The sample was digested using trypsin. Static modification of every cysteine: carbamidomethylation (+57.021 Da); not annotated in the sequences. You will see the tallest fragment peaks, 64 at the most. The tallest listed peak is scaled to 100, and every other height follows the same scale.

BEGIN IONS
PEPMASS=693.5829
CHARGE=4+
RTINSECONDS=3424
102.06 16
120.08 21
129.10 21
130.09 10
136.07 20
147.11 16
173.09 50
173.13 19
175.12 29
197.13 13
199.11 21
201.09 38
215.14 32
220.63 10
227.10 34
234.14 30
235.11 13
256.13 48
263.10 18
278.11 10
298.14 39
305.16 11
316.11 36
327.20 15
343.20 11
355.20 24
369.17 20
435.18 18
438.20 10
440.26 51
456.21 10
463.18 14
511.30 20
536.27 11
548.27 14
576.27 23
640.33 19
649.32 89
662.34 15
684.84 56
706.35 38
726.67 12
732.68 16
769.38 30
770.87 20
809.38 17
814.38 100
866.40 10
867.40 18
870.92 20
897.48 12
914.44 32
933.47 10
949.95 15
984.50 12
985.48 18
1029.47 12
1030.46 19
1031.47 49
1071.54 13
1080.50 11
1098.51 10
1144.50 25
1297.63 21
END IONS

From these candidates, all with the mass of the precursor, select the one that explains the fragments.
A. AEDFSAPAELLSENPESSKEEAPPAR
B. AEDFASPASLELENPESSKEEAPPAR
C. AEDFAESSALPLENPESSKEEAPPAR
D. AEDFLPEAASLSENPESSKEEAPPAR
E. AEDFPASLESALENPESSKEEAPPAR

D fits best.

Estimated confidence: near certain
Interpreted peaks: {"y(15)²⁺": 814.38, "y(12)²⁺": 649.32, "y(4)": 440.26, "a(2)": 173.09, "b(10)": 1031.47, "PEA internal": 298.14, "y(13)²⁺": 706.35, "b(2)": 201.09, "b(3)": 316.11, "PE internal": 227.10, "y(17)²⁺": 914.44, "y(7)": 769.38, "y(1)": 175.12, "b(5)": 576.27, "Imm-F": 120.08, "y(12)": 1297.63, "PE-CO internal": 199.11, "PEAA internal": 369.17, "y(14)²⁺": 770.87, "y(16)²⁺": 870.92, "y(5)": 511.30, "y(6)": 640.33, "DF internal": 263.10, "y(19)²⁺": 985.48, "a(4)": 435.18, "y(21)³⁺": 732.68, "Imm-E": 102.06, "y(18)²⁺": 949.95, "a(5)": 548.27, "b(4)": 463.18, "y(10)": 1071.54, "DF-CO internal": 235.11, "y(8)": 897.48, "y(9)": 984.50, "y(3)": 343.20, "y(10)²⁺": 536.27, "y(21)²⁺": 1098.51, "y(4)²⁺": 220.63, "PEAAS internal": 456.21}